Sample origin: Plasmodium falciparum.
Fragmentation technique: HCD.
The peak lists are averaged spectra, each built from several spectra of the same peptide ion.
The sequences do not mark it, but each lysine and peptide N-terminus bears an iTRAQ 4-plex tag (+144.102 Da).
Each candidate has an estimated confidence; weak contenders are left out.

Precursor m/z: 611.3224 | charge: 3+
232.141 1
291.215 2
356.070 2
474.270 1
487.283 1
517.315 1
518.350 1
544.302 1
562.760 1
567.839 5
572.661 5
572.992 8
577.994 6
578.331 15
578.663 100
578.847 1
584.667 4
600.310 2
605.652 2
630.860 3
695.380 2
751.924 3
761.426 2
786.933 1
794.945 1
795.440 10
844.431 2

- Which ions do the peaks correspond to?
  y1+ +K = 291.215, y5+ = 761.426, y6++ +K = 517.315, y7++ +T = 567.839, b1+ +S = 232.141, b3+ +IE = 474.270, y9-H3PO4++ = 630.860, y10-H3PO4++ = 695.380, y11-H3PO4++ = 751.924, b5-H3PO4+ = 600.310, b7-H3PO4++ = 487.283, b8-H3PO4++ = 544.302, precursor-H3PO4+++ = 578.663, precursor-NH3+++ = 605.652

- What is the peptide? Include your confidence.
  SIEGS(+79.97)TKNENLK
Probability: 95%

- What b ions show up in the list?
  b1 and b3.